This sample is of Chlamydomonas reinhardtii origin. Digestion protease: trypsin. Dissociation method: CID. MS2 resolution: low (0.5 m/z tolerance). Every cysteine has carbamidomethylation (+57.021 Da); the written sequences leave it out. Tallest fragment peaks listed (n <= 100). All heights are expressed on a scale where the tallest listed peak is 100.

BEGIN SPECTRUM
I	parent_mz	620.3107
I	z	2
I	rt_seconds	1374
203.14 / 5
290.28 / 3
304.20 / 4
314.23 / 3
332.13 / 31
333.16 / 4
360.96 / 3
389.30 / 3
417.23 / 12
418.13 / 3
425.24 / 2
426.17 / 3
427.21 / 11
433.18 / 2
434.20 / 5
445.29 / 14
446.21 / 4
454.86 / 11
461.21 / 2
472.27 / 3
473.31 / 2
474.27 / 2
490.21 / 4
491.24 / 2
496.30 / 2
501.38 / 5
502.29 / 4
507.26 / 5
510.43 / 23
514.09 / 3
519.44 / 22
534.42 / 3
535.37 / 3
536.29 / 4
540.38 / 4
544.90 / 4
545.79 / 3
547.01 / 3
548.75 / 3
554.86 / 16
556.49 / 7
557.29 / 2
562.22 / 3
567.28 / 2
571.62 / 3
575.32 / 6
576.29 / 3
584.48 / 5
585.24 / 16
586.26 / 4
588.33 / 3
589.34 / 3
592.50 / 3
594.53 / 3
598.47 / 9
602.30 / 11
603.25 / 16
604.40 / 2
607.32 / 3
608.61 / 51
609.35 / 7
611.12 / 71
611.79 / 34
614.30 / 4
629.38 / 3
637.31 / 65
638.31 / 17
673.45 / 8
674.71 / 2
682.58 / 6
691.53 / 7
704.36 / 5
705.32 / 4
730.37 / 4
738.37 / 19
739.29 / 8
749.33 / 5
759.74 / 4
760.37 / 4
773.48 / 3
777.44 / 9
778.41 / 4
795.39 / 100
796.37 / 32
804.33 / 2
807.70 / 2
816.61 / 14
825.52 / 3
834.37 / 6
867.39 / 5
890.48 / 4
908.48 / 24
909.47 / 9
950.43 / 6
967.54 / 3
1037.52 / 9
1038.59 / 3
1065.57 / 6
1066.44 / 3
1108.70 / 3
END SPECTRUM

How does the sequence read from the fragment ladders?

Precursor record: m/z 620.3107 | charge 2+ | neutral mass 1238.607 Da.

We read the y series from the C-terminus, starting from water plus a proton (19.018):
y2 290.28: +271.26 = perhaps D + R (order unknown)
y4 540.38: +250.10 = perhaps H + L/I, or S + Y (order unknown)
y5 637.31: +96.93 = P
y6 738.37: +101.06 = T
y7 795.39: +57.02 = G
y8 908.48: +113.09 = L/I
y9 1037.52: +129.04 = E
MH+ minus the last y ion: 202.09 = perhaps A + M, or D + S, or T + T (order unknown)

b series read N-terminus first; origin at a proton (1.007):
b2 203.14: +202.13 = perhaps A + M, or D + S, or T + T (order unknown)
b3 332.13: +128.99 = E
b4 445.29: +113.16 = L/I
b6 603.25: +157.96 = perhaps A + S, or G + T (order unknown)
b 950.43: +347.18 = unidentified residues
b 1065.57: +115.14 = D
Remainder from the last b ion to MH+ minus water: 156.03 = R

Combined: <gap 202.13>ELGTP<gap 250.10>DR. These steps give only the mass of each gap. L = Leu or Ile.

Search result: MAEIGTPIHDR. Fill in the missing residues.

- MA: calculated 202.078, observed 202.13
- IH: calculated 250.143, observed 250.10
Whole peptide: calculated 1238.608 Da, measured 1238.607.

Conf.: almost certain
Ions assigned:
290.28 → y2+ +DR
540.38 → y4+ +IH
637.31 → y5+ +P
738.37 → y6+ +T
795.39 → y7+ +G
908.48 → y8+ +I
454.86 → y8++
1037.52 → y9+ +E
519.44 → y9++
554.86 → y10++ +A
203.14 → b2+ +MA
332.13 → b3+ +E
445.29 → b4+ +I
603.25 → b6+ +GT
950.43 → b9+ +PIH
1065.57 → b10+ +D
777.44 → y7-H2O+
890.48 → y8-H2O+
510.43 → y9-H2O++
585.24 → b6-H2O+
304.20 → a3+
417.23 → a4+
427.21 → y3+ or b4-H2O+
611.12 → precursor-H2O++
446.21 → b4+ isotope
586.26 → b6-H2O+ isotope
604.40 → b6+ isotope
638.31 → y5+ isotope
739.29 → y6+ isotope
796.37 → y7+ isotope
909.47 → y8+ isotope
1038.59 → y9+ isotope
1066.44 → b10+ isotope